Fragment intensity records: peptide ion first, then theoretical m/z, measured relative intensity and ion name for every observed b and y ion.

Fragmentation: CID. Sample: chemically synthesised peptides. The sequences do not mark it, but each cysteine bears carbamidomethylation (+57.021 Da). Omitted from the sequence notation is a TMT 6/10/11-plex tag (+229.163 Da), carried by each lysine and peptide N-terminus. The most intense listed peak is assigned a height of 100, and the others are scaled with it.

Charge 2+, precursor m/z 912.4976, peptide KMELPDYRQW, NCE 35
```text
m/z 586.841 I 6 b6^2
m/z 587.428 I 10 b1
m/z 652.320 I 89 y4
m/z 668.373 I 2 b7^2
m/z 718.469 I 5 b2
m/z 746.423 I 19 b8^2
m/z 767.347 I 2 y5
m/z 810.453 I 14 b9^2
m/z 847.511 I 19 b3
m/z 864.400 I 7 y6
m/z 960.595 I 14 b4
m/z 977.484 I 10 y7
m/z 1106.526 I 2 y8
m/z 1172.675 I 100 b6
m/z 1237.567 I 5 y9
m/z 1335.738 I 1 b7
```

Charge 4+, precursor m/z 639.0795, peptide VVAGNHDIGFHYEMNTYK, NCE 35
```text
m/z 270.173 I 1 y2^2
m/z 329.239 I 1 b1
m/z 376.276 I 33 y1
m/z 377.718 I 7 y4^2
m/z 404.237 I 8 b6^2
m/z 443.239 I 1 y5^2
m/z 459.581 I 16 b11^3
m/z 461.751 I 25 b7^2
m/z 499.344 I 4 b3
m/z 513.935 I 13 b12^3
m/z 518.293 I 10 b8^2
m/z 539.339 I 45 y2
m/z 546.804 I 5 b9^2
m/z 556.949 I 100 b13^3
m/z 589.292 I 2 y7^2
m/z 600.629 I 41 b14^3
m/z 620.338 I 9 b10^2
m/z 628.636 I 1 y13^3
m/z 657.821 I 8 y8^2
m/z 666.651 I 36 y14^3
m/z 670.409 I 13 b5
m/z 672.326 I 45 b16^3
m/z 688.867 I 28 b11^2
m/z 726.681 I 6 b17^3
m/z 731.355 I 2 y9^2
m/z 754.430 I 19 y4
m/z 759.866 I 9 y10^2
m/z 770.399 I 3 b12^2
m/z 807.467 I 9 b6
m/z 816.408 I 14 y11^2
m/z 834.920 I 16 b13^2
m/z 873.922 I 10 y12^2
m/z 885.470 I 12 y5
m/z 900.440 I 6 b14^2
m/z 957.462 I 10 b15^2
m/z 999.472 I 4 y14^2
m/z 1014.513 I 2 y6
m/z 1177.576 I 1 y7
```

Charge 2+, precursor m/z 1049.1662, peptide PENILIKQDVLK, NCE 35
```text
m/z 376.276 I 34 y1
m/z 456.266 I 13 b2
m/z 489.360 I 17 y2
m/z 570.308 I 25 b3
m/z 588.428 I 74 y3
m/z 633.913 I 2 b7^2
m/z 651.431 I 2 y7^2
m/z 683.393 I 34 b4
m/z 697.942 I 3 b8^2
m/z 703.455 I 18 y4
m/z 707.974 I 6 y8^2
m/z 755.456 I 42 b9^2
m/z 764.516 I 5 y9^2
m/z 796.477 I 43 b5
m/z 804.990 I 12 b10^2
m/z 821.537 I 17 y10^2
m/z 831.514 I 17 y5
m/z 861.532 I 40 b11^2
m/z 909.561 I 40 b6
m/z 1188.772 I 61 y6
m/z 1266.819 I 24 b7
m/z 1301.856 I 32 y7
m/z 1394.877 I 15 b8
m/z 1414.940 I 35 y8
m/z 1509.904 I 100 b9
m/z 1528.024 I 9 y9
m/z 1608.973 I 19 b10
m/z 1642.067 I 20 y10
m/z 1722.057 I 38 b11
m/z 1771.109 I 5 y11
```

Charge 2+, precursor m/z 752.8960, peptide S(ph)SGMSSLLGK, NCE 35
```text
m/z 373.752 I 5 y5^2
m/z 376.276 I 43 y1
m/z 397.169 I 28 b1
m/z 433.297 I 98 y2
m/z 484.201 I 4 b2
m/z 511.299 I 1 y8^2
m/z 541.222 I 11 b3
m/z 546.381 I 76 y3
m/z 659.465 I 100 y4
m/z 672.263 I 50 b4
m/z 746.497 I 19 y5
m/z 759.295 I 1 b5
m/z 833.529 I 68 y6
m/z 846.327 I 6 b6
m/z 959.411 I 6 b7
m/z 964.570 I 22 y7
m/z 1021.591 I 33 y8
m/z 1072.495 I 45 b8
m/z 1108.623 I 77 y9
m/z 1129.516 I 14 b9
```

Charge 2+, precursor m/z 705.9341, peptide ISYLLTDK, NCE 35
```text
m/z 343.254 I 27 b1
m/z 376.276 I 100 y1
m/z 430.286 I 20 b2
m/z 491.303 I 17 y2
m/z 592.350 I 41 y3
m/z 593.350 I 52 b3
m/z 706.434 I 2 b4
m/z 818.518 I 27 y5
m/z 819.518 I 40 b5
m/z 920.565 I 13 b6
m/z 981.582 I 16 y6
m/z 1035.592 I 82 b7
m/z 1068.614 I 57 y7
```

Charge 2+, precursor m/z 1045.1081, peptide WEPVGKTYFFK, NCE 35
```text
m/z 376.276 I 12 y1
m/z 416.250 I 13 b1
m/z 523.344 I 9 y2
m/z 545.292 I 42 b2
m/z 628.874 I 3 b7^2
m/z 642.345 I 6 b3
m/z 670.413 I 14 y3
m/z 674.905 I 9 y7^2
m/z 710.405 I 10 b8^2
m/z 724.439 I 4 y8^2
m/z 741.413 I 8 b4
m/z 772.966 I 51 y9^2
m/z 783.940 I 9 b9^2
m/z 798.435 I 3 b5
m/z 833.476 I 8 y4
m/z 837.487 I 28 y10^2
m/z 857.474 I 7 b10^2
m/z 934.524 I 22 y5
m/z 1155.693 I 9 b6
m/z 1256.740 I 7 b7
m/z 1291.781 I 6 y6
m/z 1348.803 I 18 y7
m/z 1419.804 I 6 b8
m/z 1447.871 I 6 y8
m/z 1544.924 I 100 y9
m/z 1566.872 I 19 b9
m/z 1673.967 I 16 y10
m/z 1713.940 I 18 b10
```

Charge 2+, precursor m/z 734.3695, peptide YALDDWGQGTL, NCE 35
```text
m/z 290.171 I 8 y3
m/z 393.234 I 8 b1
m/z 418.230 I 8 y4
m/z 464.271 I 4 b2
m/z 475.251 I 56 y5
m/z 577.355 I 12 b3
m/z 661.330 I 16 y6
m/z 692.382 I 12 b4
m/z 807.409 I 16 b5
m/z 891.384 I 8 y8
m/z 993.488 I 100 b6
m/z 1004.468 I 4 y9
m/z 1050.509 I 12 b7
m/z 1075.505 I 4 y10
m/z 1178.568 I 36 b8
m/z 1235.589 I 8 b9
```

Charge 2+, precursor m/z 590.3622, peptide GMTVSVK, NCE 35
```text
m/z 287.192 I 24 b1
m/z 331.226 I 1 y4^2
m/z 376.276 I 81 y1
m/z 418.232 I 38 b2
m/z 447.270 I 3 y6^2
m/z 475.344 I 41 y2
m/z 519.280 I 54 b3
m/z 562.376 I 100 y3
m/z 618.348 I 43 b4
m/z 661.445 I 46 y4
m/z 705.380 I 46 b5
m/z 762.492 I 58 y5
m/z 804.449 I 28 b6
m/z 893.533 I 18 y6
```